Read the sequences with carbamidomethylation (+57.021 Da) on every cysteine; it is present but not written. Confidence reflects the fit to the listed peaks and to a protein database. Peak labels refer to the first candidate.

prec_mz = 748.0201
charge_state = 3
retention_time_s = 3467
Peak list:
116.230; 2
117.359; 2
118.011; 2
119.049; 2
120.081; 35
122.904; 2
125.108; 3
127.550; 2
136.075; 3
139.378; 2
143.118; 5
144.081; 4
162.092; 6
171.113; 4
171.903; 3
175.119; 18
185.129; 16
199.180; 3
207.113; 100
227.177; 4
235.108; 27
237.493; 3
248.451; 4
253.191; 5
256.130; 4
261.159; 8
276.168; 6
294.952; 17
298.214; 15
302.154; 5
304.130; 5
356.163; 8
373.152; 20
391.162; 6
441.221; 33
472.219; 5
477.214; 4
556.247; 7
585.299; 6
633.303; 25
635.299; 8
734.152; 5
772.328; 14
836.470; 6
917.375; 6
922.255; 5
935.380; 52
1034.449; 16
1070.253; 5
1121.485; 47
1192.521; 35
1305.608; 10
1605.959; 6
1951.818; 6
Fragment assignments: [(120.081, "F immonium"), (136.075, "Y immonium"), (143.118, "internal VA-CO"), (171.113, "internal VA"), (175.119, "y1"), (185.129, "internal LA"), (207.113, "a2"), (235.108, "b2"), (302.154, "internal LGM"), (304.130, "b3-H2O"), (391.162, "b4-H2O"), (441.221, "y3"), (556.247, "y4"), (772.328, "y6"), (917.375, "y7-H2O"), (935.380, "y7"), (1034.449, "y8"), (1121.485, "y9"), (1192.521, "y10"), (1305.608, "y11")]
Match: SFSSVAGLGMLASVYTDDHER 99%
Modified residues: none; Monoisotopic mass: 2241.0372 Da; Bond coverage: 10 of 20; Protein: Chromaffin granule amine transporter (SLC18A1, P54219); Species: Homo sapiens; Order taken from the database: S1-F2, S3-M10, T16-D17, H19-E20

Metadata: The sample derives from Homo sapiens. Fragment ions were generated by HCD.